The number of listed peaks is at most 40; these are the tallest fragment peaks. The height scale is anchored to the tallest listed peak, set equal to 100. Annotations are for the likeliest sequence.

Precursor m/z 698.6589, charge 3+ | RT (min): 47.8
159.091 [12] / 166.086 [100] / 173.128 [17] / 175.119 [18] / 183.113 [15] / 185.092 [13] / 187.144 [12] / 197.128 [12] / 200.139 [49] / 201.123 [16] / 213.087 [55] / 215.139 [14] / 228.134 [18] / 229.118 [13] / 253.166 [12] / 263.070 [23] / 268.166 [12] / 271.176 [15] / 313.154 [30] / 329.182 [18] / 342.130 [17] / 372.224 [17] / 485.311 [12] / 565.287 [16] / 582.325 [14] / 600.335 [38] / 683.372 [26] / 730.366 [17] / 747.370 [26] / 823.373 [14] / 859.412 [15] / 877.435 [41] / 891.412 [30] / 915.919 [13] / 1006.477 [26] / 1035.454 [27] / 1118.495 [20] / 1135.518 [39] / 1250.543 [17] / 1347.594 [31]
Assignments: y1 (166.09); internal PD (213.09); b2 (200.14); y6 (877.44); y8 (1135.52); b6 (600.34); y10 (1347.59); b15(2+) (891.41); y2 (313.15); y7 (1006.48); b7-64 (683.37); b7 (747.37); internal DM(ox) (263.07); y8-17 (1118.50); y9 (1250.54); y5 (730.37); b4 (372.22); internal PDE (342.13); internal FRFN (565.29); internal LD-28 (201.12); b3 (271.18); b2-17 (183.11); internal TL (215.14); b6-18 (582.33); internal LD (229.12); internal PD-28 (185.09); internal TL-18 (197.13); internal TL-28 (187.14); b3-18 (253.17); b5 (485.31)
Proposed sequence: AKATLDM(ox)PDEEFRFNFF
Probability correct: 99%
Modifications: oxidation on M7; Elemental formula: C96H136N22O29S; Error: -0.7 ppm; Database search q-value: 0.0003; Source protein: UPF0488 protein C8orf33 (C8orf33, Q9H7E9); Position in protein: 213-229; Species: Homo sapiens; Order not shown by the fragments: A1-K2, R13-N15

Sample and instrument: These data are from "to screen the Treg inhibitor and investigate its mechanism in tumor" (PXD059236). The biological source of the sample is Homo sapiens. The sample: strain: HEK293T expressing RUNX1-Clu-Myc; genotype: overexpression of RUNX1-Clu-Myc; treatment: MG132 then Lanatoside C; dose: MG132 5 µM; time: MG132 1 h, then Lanatoside C 6 h. The protein sample was treated with trypsin for digestion. Acquisition: HCD on Orbitrap Fusion Lumos.